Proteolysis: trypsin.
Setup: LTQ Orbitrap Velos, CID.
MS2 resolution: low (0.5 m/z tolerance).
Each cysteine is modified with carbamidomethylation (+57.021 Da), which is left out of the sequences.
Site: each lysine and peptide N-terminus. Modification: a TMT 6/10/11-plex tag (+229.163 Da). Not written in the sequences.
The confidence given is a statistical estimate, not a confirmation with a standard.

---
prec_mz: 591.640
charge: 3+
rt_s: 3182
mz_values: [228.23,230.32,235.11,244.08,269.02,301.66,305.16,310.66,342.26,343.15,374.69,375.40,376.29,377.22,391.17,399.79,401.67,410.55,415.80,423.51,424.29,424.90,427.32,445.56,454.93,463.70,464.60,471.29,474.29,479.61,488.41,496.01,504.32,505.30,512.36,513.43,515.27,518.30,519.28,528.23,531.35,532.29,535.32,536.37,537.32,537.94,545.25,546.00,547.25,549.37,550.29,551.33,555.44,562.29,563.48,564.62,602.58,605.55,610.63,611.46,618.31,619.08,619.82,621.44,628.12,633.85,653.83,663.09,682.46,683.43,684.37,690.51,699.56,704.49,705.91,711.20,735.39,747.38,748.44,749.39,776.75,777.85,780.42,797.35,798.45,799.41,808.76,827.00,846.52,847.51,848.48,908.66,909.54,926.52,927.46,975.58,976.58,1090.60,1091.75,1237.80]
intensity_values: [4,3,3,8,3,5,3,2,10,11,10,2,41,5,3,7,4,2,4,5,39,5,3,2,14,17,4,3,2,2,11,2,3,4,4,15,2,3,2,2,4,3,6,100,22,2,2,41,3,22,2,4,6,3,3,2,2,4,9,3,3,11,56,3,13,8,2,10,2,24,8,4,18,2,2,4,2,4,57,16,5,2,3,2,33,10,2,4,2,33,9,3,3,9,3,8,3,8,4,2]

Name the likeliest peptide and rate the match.
  MSTAQVQDFCK 99%

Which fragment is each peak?
| m/z | ion |
|---|---|
| 342.26 | y3 2+ |
| 374.69 | b5 2+ |
| 376.29 | y1 |
| 377.22 | y1 13C |
| 424.29 | b6 2+ |
| 454.93 | y5-H2O 2+ |
| 463.70 | y5 2+ |
| 488.41 | b7 2+ |
| 513.43 | y6 2+ |
| 518.30 | y2-H2O |
| 531.35 | b3-H2O |
| 536.37 | y2 |
| 537.32 | y2 13C |
| 546.00 | b8 2+ |
| 549.37 | b3 |
| 550.29 | b3 13C |
| 610.63 | b9-H2O 2+ |
| 683.43 | y3 |
| 684.37 | y3 13C |
| 699.56 | b10 2+ |
| 748.44 | b5 |
| 749.39 | b5 13C |
| 780.42 | y4-H2O |
| 798.45 | y4 |
| 799.41 | y4 13C |
| 847.51 | b6 |
| 848.48 | b6 13C |
| 926.52 | y5 |
| 927.46 | y5 13C |
| 975.58 | b7 |
| 976.58 | b7 13C |
| 1090.60 | b8 |
| 1091.75 | b8 13C |

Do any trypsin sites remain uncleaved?
Zero missed sites.

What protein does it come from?
Apple domain-containing protein (PCAL00307_LOCUS22635, A0A7S4A8E9), residues 81 to 91.